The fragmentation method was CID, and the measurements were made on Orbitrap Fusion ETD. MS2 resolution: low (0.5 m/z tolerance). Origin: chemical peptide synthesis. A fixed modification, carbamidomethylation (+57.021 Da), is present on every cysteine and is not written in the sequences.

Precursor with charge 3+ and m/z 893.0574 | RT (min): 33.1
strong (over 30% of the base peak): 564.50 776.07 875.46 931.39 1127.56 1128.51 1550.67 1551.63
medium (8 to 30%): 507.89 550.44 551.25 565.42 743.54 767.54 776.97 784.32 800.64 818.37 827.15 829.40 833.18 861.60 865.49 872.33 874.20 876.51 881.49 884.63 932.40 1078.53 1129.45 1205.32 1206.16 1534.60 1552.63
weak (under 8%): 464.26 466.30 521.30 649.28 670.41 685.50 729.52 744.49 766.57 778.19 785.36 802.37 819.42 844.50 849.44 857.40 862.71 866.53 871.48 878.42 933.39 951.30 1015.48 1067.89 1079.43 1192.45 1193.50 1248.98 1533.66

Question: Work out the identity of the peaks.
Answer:
mz,ion
466.30,b8++
564.50,b10++
649.28,y5
743.54,b13++
776.07,y13++
784.32,b7
785.36,b7 iso1
800.64,b14++
874.20,y15++
884.63,b16-H2O++
931.39,b8
932.40,b8 iso1
1078.53,y9
1079.43,y9 iso1
1127.56,b10
1192.45,y10
1193.50,y10 iso1
1205.32,b21++
1533.66,y13-NH3
1550.67,y13
1551.63,y13 iso1

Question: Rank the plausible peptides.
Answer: LPHSEGYM(ox)PVPNFNSVDQHENSY 98%

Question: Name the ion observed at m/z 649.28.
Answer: The signal at m/z 649.28 corresponds to y5, namely the last 5 residues (HENSY), charge 1+.

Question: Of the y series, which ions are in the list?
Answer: y5, y9, y10, y13 and y15.

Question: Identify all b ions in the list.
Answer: b7, b8, b10, b13, b14 and b21.